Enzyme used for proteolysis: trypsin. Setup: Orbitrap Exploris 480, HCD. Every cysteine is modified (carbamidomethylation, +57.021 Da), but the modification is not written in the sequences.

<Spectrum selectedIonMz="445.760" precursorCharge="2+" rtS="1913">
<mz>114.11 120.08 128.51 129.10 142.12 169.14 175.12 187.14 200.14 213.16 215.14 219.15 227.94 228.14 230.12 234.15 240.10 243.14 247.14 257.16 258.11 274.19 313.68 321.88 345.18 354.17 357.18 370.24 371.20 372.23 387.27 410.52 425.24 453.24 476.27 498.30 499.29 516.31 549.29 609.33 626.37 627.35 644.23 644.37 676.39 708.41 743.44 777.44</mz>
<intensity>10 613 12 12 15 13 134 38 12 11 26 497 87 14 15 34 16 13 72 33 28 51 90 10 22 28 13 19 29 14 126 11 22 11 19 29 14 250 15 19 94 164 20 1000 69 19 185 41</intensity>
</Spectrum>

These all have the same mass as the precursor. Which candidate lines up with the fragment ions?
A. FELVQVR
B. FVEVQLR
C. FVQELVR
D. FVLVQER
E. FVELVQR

Final answer: C, FVQELVR.

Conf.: secure, 99%
Peaks accounted for: immonium F 120.08; y_1+ 175.12; int VQ-CO 200.14; int LV 213.16; a_2+ 219.15; int VQ 228.14; int QE-CO 230.12; int QE-H2O 240.10; b_2+ 247.14; y_2-NH3+ 257.16; int QE 258.11; y_2+ 274.19; y_5-H2O++ 313.68; y_3-NH3+ 370.24; int QEL 371.20; y_6++ 372.23; y_3+ 387.27; y_4-H2O+ 498.30; y_4+ 516.31; y_5-H2O+ 626.37; y_5-NH3+ 627.35; y_5+ 644.37; y_6+ 743.44